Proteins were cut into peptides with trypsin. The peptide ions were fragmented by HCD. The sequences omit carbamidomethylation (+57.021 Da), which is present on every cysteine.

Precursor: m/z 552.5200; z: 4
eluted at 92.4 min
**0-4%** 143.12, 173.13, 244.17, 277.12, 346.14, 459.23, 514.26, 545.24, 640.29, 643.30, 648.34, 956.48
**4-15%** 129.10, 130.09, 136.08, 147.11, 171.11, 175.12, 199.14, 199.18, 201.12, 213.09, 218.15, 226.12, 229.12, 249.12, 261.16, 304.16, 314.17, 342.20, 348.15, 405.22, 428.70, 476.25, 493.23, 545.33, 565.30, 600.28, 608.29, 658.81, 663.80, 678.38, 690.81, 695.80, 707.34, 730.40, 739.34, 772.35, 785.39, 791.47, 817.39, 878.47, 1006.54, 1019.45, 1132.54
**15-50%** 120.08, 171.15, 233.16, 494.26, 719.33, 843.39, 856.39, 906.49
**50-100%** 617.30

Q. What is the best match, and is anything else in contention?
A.
* RFTPDIPTM[Oxidation]LYHGTQEER (90%)

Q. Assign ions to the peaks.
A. 175.12 y1, 304.16 y2, 719.33 y6, 856.39 y7, 428.70 y7 2+, 1019.45 y8, 1132.54 y9, 640.29 y10 2+, 690.81 y11 2+, 739.34 y12 2+, 493.23 y12 3+, 405.22 b3, 617.30 b5, 608.29 y10-CH4SO 2+, 658.81 y11-CH4SO 2+, 707.34 y12-CH4SO 2+, 600.28 b5-NH3, 201.12 DI-CO internal, 213.09 PD internal, 229.12 DI internal, 249.12 FT internal, 346.14 PTM[Oxidation] internal, 459.23 IPTM[Oxidation] internal, 120.08 imm(F), 136.08 imm(Y)

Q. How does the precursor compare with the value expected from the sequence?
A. The computed m/z is 552.5192; the error is therefore +1.4 ppm.

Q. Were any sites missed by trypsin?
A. 1 left uncut: after R1.

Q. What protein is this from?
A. Lymphoid-specific helicase (HELLS, Q9NRZ9), residues 292 to 309.